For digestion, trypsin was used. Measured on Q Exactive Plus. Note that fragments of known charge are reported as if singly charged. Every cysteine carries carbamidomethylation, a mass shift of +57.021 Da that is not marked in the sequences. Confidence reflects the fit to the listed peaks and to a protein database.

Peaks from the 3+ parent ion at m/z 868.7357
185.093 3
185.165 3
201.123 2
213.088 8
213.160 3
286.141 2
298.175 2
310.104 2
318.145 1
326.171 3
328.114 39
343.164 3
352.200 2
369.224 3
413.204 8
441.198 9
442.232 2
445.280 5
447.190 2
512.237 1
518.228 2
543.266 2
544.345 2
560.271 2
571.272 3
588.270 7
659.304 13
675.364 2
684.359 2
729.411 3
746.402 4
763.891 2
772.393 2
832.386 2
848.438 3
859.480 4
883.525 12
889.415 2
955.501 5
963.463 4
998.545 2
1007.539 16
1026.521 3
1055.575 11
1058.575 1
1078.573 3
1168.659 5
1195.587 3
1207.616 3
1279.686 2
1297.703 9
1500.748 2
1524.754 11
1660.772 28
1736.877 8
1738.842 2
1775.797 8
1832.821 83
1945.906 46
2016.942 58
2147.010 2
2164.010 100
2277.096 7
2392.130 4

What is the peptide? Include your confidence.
{"DPDIFAIGDCASCARPEGGFVPPR": "very strong, 99%"}

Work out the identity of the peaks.
2164.010 is y20, 1832.821 is y17, 2016.942 is y19, 1945.906 is y18, 328.114 is b3, 1660.772 is y15, 659.304 is b6, 441.198 is b4, 1775.797 is y16, 213.088 is b2, 413.204 is a4, 2277.096 is y21, 588.270 is b5, 445.280 is internal IFAI, 955.501 is y9, 2392.130 is y22, 326.171 is internal PDI, 369.224 is y3, 729.411 is y7, 185.093 is a2, 772.393 is b7, 352.200 is y3-NH3, 310.104 is b3-H2O, 286.141 is internal IGD, 1500.748 is y14, 560.271 is a5

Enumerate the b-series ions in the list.
b2, b3, b4, b5, b6 and b7.

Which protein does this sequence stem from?
NADH dehydrogenase (TUM16652_06380, A0ABD0BPY5), residues 307 to 330 (other genes whose proteins hold it: 3).

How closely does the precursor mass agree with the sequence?
Compared with the calculated m/z (868.7372), the error amounts to -1.7 ppm.

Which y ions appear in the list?
y3, y7, y9, y14, y15, y16, y17, y18, y19, y20, y21 and y22.